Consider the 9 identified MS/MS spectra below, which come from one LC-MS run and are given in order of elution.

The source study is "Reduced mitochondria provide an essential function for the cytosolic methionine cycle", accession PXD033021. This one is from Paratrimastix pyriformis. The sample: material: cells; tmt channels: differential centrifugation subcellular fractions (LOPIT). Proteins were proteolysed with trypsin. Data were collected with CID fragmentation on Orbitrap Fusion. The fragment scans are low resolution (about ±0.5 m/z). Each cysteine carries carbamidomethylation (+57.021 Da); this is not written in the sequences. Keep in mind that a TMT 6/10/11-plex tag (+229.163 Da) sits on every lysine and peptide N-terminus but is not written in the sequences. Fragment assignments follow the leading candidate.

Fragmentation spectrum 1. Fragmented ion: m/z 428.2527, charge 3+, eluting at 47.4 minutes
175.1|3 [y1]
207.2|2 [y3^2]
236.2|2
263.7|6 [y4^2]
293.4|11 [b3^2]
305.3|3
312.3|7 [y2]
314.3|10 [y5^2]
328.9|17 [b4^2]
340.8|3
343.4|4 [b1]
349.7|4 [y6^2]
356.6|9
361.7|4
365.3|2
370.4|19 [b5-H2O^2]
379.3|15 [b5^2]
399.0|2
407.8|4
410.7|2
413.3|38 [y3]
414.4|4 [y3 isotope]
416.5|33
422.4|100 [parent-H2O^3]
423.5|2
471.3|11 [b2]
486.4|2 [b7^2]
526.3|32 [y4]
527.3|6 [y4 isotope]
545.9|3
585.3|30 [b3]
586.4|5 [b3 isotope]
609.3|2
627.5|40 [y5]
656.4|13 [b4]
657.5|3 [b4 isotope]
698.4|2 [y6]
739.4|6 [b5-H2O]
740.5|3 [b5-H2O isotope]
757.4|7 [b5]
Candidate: LQNATLTHR [almost certain]
Modifications: only the fixed ones | Matched intensity: 85% | Backbone bonds with an ion: 8 of 8 | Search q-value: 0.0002 | Protein's organism: Paratrimastix pyriformis

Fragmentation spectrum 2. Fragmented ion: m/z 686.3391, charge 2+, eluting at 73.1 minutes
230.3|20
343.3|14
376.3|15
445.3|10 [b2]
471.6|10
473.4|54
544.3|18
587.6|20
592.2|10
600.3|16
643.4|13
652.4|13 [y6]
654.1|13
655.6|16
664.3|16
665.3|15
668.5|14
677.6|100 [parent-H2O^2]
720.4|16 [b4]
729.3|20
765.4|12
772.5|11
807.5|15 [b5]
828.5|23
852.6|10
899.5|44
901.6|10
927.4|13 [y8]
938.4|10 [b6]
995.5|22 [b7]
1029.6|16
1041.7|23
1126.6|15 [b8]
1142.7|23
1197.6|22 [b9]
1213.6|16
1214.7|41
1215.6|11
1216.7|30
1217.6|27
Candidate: TNFQSMGMAR [almost certain]
Modifications: only the fixed ones | Matched intensity: 29% | Backbone bonds with an ion: 7 of 9 | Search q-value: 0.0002 | Protein's organism: Paratrimastix pyriformis

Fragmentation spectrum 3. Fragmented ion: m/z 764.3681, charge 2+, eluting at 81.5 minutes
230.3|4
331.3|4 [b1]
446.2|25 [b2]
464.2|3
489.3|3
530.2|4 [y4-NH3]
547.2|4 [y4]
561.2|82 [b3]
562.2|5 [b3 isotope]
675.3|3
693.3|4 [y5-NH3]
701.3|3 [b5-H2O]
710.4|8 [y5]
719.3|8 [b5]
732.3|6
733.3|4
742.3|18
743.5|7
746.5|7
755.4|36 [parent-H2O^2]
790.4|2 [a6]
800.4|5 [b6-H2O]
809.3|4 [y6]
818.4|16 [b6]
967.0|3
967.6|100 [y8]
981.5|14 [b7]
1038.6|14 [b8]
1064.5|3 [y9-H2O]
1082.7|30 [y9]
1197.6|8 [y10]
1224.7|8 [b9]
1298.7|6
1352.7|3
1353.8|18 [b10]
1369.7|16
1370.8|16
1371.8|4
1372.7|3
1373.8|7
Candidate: TDDGTVYGWER [almost certain]
Modifications: only the fixed ones | Matched intensity: 79% | Backbone bonds with an ion: 9 of 10 | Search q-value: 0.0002 | Protein's organism: Paratrimastix pyriformis

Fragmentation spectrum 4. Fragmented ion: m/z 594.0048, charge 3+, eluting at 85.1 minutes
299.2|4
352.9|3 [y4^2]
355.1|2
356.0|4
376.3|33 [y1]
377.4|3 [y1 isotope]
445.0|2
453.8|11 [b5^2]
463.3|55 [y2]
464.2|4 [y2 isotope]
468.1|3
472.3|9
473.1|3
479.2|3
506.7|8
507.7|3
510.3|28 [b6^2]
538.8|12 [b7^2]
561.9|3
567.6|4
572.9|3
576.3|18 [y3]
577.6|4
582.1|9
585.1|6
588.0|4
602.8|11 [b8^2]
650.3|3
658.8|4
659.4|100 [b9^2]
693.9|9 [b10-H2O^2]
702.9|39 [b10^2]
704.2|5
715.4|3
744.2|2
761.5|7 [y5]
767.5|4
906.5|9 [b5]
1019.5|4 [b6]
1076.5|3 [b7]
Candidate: QYQEQLGQLSK [almost certain]
Modifications: only the fixed ones | Matched intensity: 78% | Backbone bonds with an ion: 6 of 10 | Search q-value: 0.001 | Protein's organism: Paratrimastix pyriformis

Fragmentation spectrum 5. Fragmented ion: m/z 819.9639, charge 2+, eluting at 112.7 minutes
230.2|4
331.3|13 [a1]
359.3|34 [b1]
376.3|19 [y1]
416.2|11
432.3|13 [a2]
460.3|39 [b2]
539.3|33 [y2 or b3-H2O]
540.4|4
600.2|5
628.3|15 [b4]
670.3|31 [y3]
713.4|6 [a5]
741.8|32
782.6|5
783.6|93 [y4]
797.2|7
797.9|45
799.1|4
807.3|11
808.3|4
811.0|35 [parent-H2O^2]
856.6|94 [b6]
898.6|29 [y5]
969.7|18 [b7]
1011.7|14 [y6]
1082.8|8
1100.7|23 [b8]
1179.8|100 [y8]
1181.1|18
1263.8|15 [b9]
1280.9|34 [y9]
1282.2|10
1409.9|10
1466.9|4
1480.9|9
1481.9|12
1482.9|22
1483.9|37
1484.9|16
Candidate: ETPALDIMYK [almost certain]
Modifications: only the fixed ones | Matched intensity: 71% | Backbone bonds with an ion: 8 of 9 | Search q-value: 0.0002 | Protein's organism: Paratrimastix pyriformis

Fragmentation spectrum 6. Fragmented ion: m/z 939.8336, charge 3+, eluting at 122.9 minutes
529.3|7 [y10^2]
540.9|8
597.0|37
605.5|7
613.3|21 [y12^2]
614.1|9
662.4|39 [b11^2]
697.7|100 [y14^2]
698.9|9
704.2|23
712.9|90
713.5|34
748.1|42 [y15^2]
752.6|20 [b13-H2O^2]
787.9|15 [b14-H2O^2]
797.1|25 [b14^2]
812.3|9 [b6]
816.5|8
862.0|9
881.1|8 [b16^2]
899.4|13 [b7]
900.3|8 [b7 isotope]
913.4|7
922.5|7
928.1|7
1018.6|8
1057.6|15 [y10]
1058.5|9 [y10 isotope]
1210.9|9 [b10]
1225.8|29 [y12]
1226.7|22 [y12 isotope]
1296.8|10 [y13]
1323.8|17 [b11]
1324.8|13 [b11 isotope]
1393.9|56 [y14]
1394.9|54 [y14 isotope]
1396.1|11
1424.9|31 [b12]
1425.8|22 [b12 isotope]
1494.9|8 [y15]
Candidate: DAPPSDSPTLLTPAPAPATDIGQSLR [highly likely]
Modifications: only the fixed ones | Matched intensity: 69% | Backbone bonds with an ion: 8 of 25 | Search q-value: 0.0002 | Protein's organism: Paratrimastix pyriformis

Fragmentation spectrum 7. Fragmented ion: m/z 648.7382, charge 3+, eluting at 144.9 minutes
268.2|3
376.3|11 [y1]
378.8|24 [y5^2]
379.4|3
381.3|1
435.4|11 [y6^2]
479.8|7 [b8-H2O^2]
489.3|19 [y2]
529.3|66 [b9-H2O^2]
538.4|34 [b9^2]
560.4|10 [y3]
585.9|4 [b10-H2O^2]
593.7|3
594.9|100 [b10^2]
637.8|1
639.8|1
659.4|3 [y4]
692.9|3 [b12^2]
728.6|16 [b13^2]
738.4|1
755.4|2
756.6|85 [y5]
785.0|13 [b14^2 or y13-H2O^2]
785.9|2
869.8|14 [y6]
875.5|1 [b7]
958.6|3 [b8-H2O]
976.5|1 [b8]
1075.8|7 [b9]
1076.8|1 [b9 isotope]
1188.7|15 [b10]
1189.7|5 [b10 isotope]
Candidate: GAFELGATVIPVAIK [almost certain]
Modifications: only the fixed ones | Matched intensity: 96% | Backbone bonds with an ion: 8 of 14 | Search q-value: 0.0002 | Protein's organism: Paratrimastix pyriformis

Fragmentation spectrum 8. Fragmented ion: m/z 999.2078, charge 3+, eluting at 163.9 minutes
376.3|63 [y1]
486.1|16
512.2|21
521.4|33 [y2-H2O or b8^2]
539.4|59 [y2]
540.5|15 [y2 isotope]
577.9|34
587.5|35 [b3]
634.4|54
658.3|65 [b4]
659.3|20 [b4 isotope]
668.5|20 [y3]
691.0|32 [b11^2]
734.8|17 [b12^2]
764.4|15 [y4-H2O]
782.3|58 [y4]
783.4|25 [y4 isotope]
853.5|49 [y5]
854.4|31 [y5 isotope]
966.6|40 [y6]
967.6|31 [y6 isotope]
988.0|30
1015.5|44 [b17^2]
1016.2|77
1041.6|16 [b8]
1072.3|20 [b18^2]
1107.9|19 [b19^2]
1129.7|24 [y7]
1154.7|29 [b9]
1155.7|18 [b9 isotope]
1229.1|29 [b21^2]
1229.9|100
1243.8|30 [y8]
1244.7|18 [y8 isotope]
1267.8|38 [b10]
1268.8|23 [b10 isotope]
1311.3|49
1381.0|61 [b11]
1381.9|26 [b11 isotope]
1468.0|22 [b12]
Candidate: DEIAPNTALLLSGDLNYLANEYK [almost certain]
Modifications: only the fixed ones | Matched intensity: 73% | Backbone bonds with an ion: 15 of 22 | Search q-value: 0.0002

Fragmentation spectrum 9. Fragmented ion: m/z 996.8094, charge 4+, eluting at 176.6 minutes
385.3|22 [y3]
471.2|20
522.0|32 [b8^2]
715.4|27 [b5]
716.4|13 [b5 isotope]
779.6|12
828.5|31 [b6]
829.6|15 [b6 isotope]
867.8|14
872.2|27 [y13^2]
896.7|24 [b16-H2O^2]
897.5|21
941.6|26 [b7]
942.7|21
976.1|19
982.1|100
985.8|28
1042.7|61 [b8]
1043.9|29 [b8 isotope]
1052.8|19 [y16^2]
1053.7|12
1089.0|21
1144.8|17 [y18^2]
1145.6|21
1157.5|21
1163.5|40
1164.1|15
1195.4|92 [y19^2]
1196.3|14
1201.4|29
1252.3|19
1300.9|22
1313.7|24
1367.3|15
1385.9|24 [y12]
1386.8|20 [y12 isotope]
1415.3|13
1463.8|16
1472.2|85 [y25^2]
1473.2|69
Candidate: GADIEILTPNGGDLTIADFVKPDYIIANTIPIR [highly likely]
Modifications: only the fixed ones | Matched intensity: 49% | Backbone bonds with an ion: 10 of 32 | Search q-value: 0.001 | Protein's organism: Paratrimastix pyriformis